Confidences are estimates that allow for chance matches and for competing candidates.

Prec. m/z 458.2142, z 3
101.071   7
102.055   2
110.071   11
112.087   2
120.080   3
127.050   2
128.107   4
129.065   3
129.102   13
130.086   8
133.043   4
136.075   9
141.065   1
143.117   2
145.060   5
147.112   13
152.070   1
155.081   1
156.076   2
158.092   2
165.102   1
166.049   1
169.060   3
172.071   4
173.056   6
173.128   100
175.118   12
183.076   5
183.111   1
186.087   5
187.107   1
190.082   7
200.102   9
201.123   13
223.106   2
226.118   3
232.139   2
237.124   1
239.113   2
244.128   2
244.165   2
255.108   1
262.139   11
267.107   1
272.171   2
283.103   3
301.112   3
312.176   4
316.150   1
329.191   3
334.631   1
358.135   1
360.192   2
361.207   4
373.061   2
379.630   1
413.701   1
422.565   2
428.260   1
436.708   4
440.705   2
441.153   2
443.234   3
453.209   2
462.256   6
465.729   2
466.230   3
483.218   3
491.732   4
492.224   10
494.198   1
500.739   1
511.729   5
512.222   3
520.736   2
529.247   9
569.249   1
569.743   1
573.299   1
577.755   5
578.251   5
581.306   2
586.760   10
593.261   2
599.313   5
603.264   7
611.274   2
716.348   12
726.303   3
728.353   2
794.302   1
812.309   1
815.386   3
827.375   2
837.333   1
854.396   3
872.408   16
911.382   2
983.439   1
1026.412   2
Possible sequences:
1) SLDGQGSEHTVDK (almost certain, 99%)
PTMs: none | Matched intensity: 65% | Bonds covered: 11 of 12 | Protein match: Carbonic anhydrase 2 (CA2, P00918) | Residues: 99-111 | Protein's organism: Homo sapiens
Assigned peaks: immonium Q 101.07, immonium E 102.06, immonium H 110.07, GS-H2O internal 127.05, y1-H2O 129.10, y1-NH3 130.09, GS internal 145.06, y1 147.11, GQ-CO internal 158.09, DG internal 173.06, a2 173.13, b2-H2O 183.11, GQ internal 186.09, b2 201.12, HT internal 239.11, y2-H2O 244.13, y2 262.14, EH internal 267.11, DGQ internal 301.11, b3 316.15, DGQG internal 358.14, y3 361.21, y8^2 436.71, HTVD internal 453.21, y4 462.26, b5-H2O 483.22, y9-H2O^2 491.73, y9-NH3^2 492.22, y9^2 500.74, y10-NH3^2 520.74, y10^2 529.25, y11-H2O^2 577.76, y11-NH3^2 578.25, y5-H2O 581.31, y11^2 586.76, y5 599.31, y6 728.35, y7 815.39, y8-H2O 854.40, y8 872.41, b9 911.38, y9-NH3 983.44

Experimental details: The sample material stems from Homo sapiens. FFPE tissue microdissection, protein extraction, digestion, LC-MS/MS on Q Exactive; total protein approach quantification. Experimental condition: material: colorectal tissue, microdissected cells (FFPE); clinical group: normal mucosa. Fragment ions were generated by HCD.